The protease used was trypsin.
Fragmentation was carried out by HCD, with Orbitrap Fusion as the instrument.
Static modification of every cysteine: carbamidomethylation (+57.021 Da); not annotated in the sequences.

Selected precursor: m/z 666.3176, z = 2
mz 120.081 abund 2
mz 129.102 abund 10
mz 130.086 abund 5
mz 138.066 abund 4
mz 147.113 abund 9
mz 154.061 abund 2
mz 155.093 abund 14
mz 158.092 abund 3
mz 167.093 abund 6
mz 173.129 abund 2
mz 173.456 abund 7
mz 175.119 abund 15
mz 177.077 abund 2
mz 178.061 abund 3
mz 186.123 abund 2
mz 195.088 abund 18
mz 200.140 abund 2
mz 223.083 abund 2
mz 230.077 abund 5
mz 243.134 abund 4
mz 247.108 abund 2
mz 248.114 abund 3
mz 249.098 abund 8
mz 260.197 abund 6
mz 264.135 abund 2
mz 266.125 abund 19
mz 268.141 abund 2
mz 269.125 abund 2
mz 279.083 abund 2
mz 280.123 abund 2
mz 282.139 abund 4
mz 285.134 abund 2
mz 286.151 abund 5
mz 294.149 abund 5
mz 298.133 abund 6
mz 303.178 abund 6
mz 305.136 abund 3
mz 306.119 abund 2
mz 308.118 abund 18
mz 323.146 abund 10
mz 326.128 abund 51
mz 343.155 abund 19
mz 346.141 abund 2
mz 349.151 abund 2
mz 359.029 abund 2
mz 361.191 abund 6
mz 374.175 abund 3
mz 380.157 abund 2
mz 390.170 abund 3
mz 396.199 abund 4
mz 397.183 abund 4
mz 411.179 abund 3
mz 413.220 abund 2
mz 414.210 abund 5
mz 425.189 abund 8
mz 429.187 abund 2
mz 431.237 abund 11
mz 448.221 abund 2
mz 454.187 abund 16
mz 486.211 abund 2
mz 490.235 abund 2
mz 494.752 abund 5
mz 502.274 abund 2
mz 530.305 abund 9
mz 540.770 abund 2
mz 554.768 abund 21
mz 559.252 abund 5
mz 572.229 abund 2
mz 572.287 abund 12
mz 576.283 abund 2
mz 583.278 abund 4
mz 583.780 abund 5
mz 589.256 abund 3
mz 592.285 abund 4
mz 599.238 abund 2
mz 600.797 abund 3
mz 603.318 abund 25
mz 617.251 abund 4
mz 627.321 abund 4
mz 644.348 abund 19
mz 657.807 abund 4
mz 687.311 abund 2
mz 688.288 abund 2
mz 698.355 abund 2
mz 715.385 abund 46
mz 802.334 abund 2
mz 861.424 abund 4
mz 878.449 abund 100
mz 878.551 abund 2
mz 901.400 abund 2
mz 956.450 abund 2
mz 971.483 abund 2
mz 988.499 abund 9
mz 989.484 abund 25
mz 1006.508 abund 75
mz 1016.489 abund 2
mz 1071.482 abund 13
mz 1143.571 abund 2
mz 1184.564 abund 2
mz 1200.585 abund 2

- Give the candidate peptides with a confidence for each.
  MGHQYANVQQR
Assignment confidence: high

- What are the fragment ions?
  175.119: y1 +R
303.178: y2 +Q
431.237: y3 +Q
530.305: y4 +V
644.348: y5 +N
715.385: y6 +A
878.449: y7 +Y
1006.508: y8 +Q
1143.571: y9 +H
572.287: y9++
1200.585: y10 +G
600.797: y10++
326.128: b3 +MGH
454.187: b4 +Q
617.251: b5 +Y
688.288: b6 +A
802.334: b7 +N
901.400: b8 +V
158.092: y1-NH3
286.151: y2-NH3
414.210: y3-NH3
627.321: y5-NH3
698.355: y6-NH3
861.424: y7-NH3
989.484: y8-NH3
592.285: y10-NH3++
308.118: b3-H2O
599.238: b5-H2O
298.133: a3
589.256: a5
657.807: precursor-NH3++
167.093: GH-CO internal
195.088: GH internal
266.125: HQ internal
323.146: GHQ internal
349.151: YAN internal
429.187: HQY internal
448.221: YANV internal
486.211: GHQY internal

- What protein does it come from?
  Outer membrane autotransporter barrel domain protein (HMPREF0397_0489, D5RBA4), residues 3472 to 3482 (not unique: other genes encoding it, 4).